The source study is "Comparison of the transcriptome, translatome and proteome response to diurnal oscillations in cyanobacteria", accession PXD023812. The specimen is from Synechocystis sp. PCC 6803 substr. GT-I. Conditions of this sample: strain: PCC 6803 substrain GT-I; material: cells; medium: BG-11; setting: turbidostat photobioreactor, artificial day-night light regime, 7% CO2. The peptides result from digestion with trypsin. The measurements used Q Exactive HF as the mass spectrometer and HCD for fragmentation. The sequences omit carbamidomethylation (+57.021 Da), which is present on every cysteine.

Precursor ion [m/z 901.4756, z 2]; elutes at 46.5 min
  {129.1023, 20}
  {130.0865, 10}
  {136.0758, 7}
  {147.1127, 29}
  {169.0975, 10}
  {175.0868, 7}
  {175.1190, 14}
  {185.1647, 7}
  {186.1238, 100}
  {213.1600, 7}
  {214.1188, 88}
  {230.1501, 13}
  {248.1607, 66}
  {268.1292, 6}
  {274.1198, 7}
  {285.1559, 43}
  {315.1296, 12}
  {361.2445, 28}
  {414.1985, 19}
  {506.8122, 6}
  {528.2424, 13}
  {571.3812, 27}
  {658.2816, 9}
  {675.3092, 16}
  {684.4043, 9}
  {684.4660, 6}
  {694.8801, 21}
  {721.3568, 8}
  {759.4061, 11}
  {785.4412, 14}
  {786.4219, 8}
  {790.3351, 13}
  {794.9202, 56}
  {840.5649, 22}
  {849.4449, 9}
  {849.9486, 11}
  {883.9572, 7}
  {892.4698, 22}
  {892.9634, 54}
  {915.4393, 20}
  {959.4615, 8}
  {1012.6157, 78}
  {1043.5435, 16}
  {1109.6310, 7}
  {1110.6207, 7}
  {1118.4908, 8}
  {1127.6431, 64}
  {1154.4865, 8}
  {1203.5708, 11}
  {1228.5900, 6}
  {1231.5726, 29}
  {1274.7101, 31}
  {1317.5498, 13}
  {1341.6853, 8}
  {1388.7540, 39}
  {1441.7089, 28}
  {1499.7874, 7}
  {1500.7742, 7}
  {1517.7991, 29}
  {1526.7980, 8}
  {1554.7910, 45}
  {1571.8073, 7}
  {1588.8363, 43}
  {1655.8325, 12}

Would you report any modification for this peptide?
Yes, the peptide bears deamidation on N7.

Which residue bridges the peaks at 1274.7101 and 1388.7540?
Difference 114.0439, in line with asparagine (N) (residue mass 114.0429).

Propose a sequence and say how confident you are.
NVAENFN(+0.98)GDRLPLLTK (99%)

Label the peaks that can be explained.
129.1023	y1-H2O
130.0865	y1-NH3
147.1127	y1
186.1238	a2
214.1188	b2
230.1501	y2-H2O
248.1607	y2
268.1292	b3-NH3
285.1559	b3
315.1296	internal-AEN
361.2445	y3
414.1985	b4
506.8122	y9²⁺
528.2424	b5
571.3812	y5
658.2816	b6-NH3
675.3092	b6
684.4660	y6
694.8801	y12²⁺
721.3568	b13²⁺
759.4061	y13²⁺
790.3351	b7
794.9202	y14²⁺
840.5649	y7
892.4698	precursor-H2O²⁺
892.9634	precursor-NH3²⁺
1012.6157	y9
1109.6310	y10-H2O
1110.6207	y10-NH3
1118.4908	b10
1127.6431	y10
1203.5708	a11
1231.5726	b11
1274.7101	y11
1388.7540	y12
1441.7089	b13
1499.7874	y13-H2O
1500.7742	y13-NH3
1517.7991	y13
1526.7980	a14
1554.7910	b14
1571.8073	y14-NH3
1588.8363	y14
1655.8325	b15

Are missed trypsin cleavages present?
Missed cleavages: 1; C-terminal to R10.

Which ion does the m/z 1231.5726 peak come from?
The peak at m/z 1231.5726 is b11: the first 11 residues (NVAENFNGDRL), charge 1+.

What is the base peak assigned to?
At m/z 186.1238 the ion is a2, which denotes the first 2 residues (NV), charge 1+, minus CO.

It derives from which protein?
Uncharacterized protein sll1526 (sll1526, P74360), residues 487 to 502.